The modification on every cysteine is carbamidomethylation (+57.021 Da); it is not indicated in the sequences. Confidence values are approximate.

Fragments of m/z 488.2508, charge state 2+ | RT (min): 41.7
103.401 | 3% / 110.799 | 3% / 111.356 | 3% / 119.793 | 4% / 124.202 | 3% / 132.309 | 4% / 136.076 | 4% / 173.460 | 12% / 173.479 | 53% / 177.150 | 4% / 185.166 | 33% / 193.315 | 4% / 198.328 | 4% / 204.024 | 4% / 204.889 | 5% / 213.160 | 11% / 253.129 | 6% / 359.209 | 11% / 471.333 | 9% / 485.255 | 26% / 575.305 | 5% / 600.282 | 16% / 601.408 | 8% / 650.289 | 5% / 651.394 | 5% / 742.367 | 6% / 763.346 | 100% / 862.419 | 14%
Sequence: LVYDYFR
Confidence: 0.98
Formula: C48H66N10O12
Calculated monoisotopic mass: 974.4862 Da
Precursor error: +0.9 ppm
Intensity explained: 56%
From protein: Glutamate synthase [NADH] (glt1, B6K5S8)
Taxon: Schizosaccharomyces japonicus
Labelled peaks:
103.401 | 3% (unassigned) / 110.799 | 3% (unassigned) / 111.356 | 3% (unassigned) / 119.793 | 4% (unassigned) / 124.202 | 3% (unassigned) / 132.309 | 4% (unassigned) / 136.076 | 4% (imm(Y)) / 173.460 | 12% (unassigned) / 173.479 | 53% (unassigned) / 177.150 | 4% (unassigned) / 185.166 | 33% (a2) / 193.315 | 4% (unassigned) / 198.328 | 4% (unassigned) / 204.024 | 4% (unassigned) / 204.889 | 5% (unassigned) / 213.160 | 11% (b2) / 253.129 | 6% (unassigned) / 359.209 | 11% (unassigned) / 471.333 | 9% (unassigned) / 485.255 | 26% (y3) / 575.305 | 5% (unassigned) / 600.282 | 16% (y4) / 601.408 | 8% (unassigned) / 650.289 | 5% (unassigned) / 651.394 | 5% (unassigned) / 742.367 | 6% (unassigned) / 763.346 | 100% (y5) / 862.419 | 14% (y6)

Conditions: Taxon: Schizosaccharomyces japonicus. Digestion: trypsin. Acquisition details: instrument Orbitrap Fusion, fragmentation HCD.